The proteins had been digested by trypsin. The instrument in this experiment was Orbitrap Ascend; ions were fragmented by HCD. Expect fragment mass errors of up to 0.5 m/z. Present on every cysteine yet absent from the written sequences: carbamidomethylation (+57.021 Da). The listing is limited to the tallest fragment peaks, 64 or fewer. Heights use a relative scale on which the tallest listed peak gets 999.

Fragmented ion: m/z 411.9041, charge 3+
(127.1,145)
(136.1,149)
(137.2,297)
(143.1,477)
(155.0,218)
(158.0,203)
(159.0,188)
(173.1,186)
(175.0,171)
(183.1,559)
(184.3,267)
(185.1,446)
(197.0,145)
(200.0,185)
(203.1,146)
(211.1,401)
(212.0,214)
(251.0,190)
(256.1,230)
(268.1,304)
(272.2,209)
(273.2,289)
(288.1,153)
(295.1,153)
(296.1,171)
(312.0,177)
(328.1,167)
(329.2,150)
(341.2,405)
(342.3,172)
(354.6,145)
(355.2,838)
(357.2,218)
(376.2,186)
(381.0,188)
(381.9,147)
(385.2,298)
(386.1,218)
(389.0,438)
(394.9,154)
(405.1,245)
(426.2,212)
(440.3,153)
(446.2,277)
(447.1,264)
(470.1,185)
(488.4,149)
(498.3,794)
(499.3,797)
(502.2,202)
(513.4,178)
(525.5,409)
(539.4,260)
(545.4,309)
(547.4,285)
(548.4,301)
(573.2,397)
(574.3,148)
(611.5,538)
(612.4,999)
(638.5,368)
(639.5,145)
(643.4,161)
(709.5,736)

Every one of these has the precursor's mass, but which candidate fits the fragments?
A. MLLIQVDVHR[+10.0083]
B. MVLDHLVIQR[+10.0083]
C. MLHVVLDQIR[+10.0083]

B fits best. Matched b and y ions by option: 4 for A, 9 for B and 6 for C.

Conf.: firm
Labelled peaks:
185.1 → y1+
355.2 → b6++
405.1 → b7++
426.2 → y3+
446.2 → y7++
525.5 → y4+
638.5 → y5+
639.5 → y5+ isotope
709.5 → b6+